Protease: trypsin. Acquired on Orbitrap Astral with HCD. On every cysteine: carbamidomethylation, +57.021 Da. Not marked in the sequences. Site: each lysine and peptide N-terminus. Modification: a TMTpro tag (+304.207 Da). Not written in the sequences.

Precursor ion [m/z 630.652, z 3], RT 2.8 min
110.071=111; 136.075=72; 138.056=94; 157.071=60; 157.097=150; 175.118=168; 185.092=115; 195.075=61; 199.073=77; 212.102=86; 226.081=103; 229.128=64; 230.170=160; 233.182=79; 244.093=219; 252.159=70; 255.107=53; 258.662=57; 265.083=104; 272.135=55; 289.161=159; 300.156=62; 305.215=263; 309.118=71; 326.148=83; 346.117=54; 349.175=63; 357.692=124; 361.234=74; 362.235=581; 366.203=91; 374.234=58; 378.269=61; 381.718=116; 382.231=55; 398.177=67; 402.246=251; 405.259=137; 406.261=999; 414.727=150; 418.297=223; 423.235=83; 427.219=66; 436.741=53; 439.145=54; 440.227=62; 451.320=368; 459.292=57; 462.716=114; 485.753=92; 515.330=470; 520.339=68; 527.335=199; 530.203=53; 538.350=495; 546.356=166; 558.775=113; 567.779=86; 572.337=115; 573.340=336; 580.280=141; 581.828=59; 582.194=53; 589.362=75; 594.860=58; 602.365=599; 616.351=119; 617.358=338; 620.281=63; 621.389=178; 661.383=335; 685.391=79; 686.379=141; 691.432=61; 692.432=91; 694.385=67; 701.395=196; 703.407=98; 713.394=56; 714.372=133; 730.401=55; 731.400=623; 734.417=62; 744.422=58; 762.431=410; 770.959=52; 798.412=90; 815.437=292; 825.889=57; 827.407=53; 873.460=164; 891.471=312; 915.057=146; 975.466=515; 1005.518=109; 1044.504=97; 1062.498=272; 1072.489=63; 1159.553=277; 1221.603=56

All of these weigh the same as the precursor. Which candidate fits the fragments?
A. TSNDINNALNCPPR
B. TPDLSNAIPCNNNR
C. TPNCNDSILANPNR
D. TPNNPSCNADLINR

Option D. Ion matches (b and y): 3 for A, 4 for B, 4 for C and 13 for D.

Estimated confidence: 0.99
Interpreted peaks:
- 406.261: b1
- 731.400: b4
- 975.466: y8
- 515.330: y4
- 617.358: b3
- 815.437: y7
- 1159.553: y10
- 1062.498: y9
- 305.215: tag ion
- 402.246: y3
- 701.395: y6
- 175.118: y1
- 289.161: y2
- 580.280: y10²⁺
- 714.372: b4-NH3
- 703.407: a4
- 798.412: y7-NH3
- 326.148: PNN internal
- 589.362: a3
- 300.156: ADL internal
- 378.269: a1
- 713.394: b4-H2O
- 272.135: y2-NH3
- 346.117: CNA internal
- 530.203: PSCNA internal